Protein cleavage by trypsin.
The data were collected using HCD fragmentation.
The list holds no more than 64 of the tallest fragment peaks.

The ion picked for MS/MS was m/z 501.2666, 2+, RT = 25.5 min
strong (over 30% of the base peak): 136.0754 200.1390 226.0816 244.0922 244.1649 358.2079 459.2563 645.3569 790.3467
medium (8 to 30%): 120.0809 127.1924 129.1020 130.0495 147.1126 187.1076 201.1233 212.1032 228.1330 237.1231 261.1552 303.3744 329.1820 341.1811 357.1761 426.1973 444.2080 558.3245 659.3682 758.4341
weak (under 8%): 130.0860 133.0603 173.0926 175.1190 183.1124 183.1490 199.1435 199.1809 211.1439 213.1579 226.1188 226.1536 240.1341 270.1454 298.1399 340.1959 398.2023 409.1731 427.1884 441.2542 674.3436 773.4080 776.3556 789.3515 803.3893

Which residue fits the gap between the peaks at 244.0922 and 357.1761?
The gap is 113.0839, which matches leucine or isoleucine (L/I), residue mass 113.0841.

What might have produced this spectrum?
(ac)-SNLSVTPNK [secure, 99%]

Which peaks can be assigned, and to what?
y1-H2O: 129.1020
b1: 130.0495
y1-NH3: 130.0860
y1: 147.1126
internal LS-H2O: 183.1124
internal SV: 187.1076
internal NL-CO: 200.1390
internal LS: 201.1233
internal PN: 212.1032
b2-H2O: 226.0816
internal NL: 228.1330
b2: 244.0922
y2: 261.1552
a3: 329.1820
y3-H2O: 340.1959
y3-NH3: 341.1811
b3: 357.1761
y3: 358.2079
b4-H2O: 426.1973
b4: 444.2080
y4: 459.2563
y5: 558.3245
y6: 645.3569
y7: 758.4341

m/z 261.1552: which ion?
The peak at m/z 261.1552 is y2: the last 2 residues (NK), charge 1+.

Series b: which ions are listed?
b1, b2, b3 and b4.